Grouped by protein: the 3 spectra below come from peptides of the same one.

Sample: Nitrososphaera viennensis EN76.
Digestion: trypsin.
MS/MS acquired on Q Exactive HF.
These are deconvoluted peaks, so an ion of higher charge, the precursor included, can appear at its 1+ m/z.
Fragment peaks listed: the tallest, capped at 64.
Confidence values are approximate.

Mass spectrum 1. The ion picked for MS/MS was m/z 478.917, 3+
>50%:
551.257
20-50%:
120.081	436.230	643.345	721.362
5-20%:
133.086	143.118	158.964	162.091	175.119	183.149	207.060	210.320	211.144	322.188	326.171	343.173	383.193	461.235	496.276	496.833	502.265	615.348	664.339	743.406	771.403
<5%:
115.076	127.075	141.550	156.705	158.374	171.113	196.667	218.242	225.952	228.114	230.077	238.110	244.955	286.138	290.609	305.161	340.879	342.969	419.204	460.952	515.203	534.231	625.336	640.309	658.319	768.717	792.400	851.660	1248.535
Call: LPLDGFAGIDNFR (confidence 99%)
Fragment matches:
imm F: 120.081
int. GI-28: 143.118
int. GI: 171.113
y1: 175.119
a2: 183.149
b2: 211.144
int. DN: 230.077
int. LDG: 286.138
y2-17: 305.161
y2: 322.188
int. PLD: 326.171
int. PLDG: 383.193
y3-17: 419.204
y3: 436.230
y8-18^2+: 461.235
b5: 496.276
y4-17: 534.231
y4: 551.257
a6: 615.348
b6-18: 625.336
b6: 643.345
y5: 664.339
y6: 721.362
a8: 743.406
b8: 771.403
y7: 792.400

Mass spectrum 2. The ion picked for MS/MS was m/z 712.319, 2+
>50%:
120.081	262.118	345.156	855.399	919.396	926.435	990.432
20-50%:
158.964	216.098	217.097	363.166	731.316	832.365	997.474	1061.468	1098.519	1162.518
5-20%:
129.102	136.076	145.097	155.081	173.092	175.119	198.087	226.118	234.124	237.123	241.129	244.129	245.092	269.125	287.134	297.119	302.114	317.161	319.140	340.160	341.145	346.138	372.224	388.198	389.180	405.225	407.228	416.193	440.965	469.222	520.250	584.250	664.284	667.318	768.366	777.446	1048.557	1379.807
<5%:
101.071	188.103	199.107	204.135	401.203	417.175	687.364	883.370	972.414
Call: FNTAASTFDM[Oxidation]FR (confidence 99%)
Fragment matches:
imm F: 120.081
int. TA-28: 145.097
int. TA-18: 155.081
int. TA: 173.092
y1: 175.119
int. NT-28: 188.103
int. NT-18: 198.087
int. NT: 216.098
int. TAA-18: 226.118
a2: 234.124
int. TAA: 244.129
b2-17: 245.092
b2: 262.118
int. NTA-18: 269.125
int. NTA: 287.134
b3-18: 345.156
b3-17: 346.138
b3: 363.166
y3-64: 405.225
b4-18: 416.193
b4-17: 417.175
y3: 469.222
y4-64: 520.250
y4: 584.250
y5-64: 667.318
y5: 731.316
y6-64: 768.366
y6: 832.365
y7-64: 855.399
y7: 919.396
y8-64: 926.435
y8-18: 972.414
y8: 990.432
y9-64: 997.474
y9: 1061.468
y10-64: 1098.519
y10: 1162.518

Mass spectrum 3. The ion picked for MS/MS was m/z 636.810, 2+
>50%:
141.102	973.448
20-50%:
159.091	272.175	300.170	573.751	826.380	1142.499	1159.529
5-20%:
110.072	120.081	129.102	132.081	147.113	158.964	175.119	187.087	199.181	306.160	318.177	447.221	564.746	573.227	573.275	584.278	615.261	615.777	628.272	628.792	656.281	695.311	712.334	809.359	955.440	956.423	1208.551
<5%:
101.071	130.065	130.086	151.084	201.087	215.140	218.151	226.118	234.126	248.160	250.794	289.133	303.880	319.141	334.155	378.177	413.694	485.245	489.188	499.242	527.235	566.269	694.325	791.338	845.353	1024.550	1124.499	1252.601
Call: IWFNQHEGNK (confidence 99%)
Fragment matches:
imm Q: 101.071
imm H: 110.072
imm F: 120.081
y1-18: 129.102
y1-17: 130.086
y1: 147.113
imm W: 159.091
a2: 272.175
b2: 300.170
int. WF-28: 306.160
y3: 318.177
int. WF: 334.155
y7^2+: 413.694
y4: 447.221
int. FNQH: 527.235
y5-18: 566.269
y5: 584.278
y6-18: 694.325
y6-17: 695.311
y6: 712.334
y7: 826.380
b7: 955.440
y8-17: 956.423
y8: 973.448
y9-17: 1142.499
y9: 1159.529

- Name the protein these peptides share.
  Putative streptogramin lyase (NVIE_003330, A0A060HCR5).

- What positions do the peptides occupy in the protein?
  FNTAASTFDMFR (173-184), LPLDGFAGIDNFR (232-244), IWFNQHEGNK (362-371).

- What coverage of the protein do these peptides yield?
  That is 35 of 543 residues, so 6%.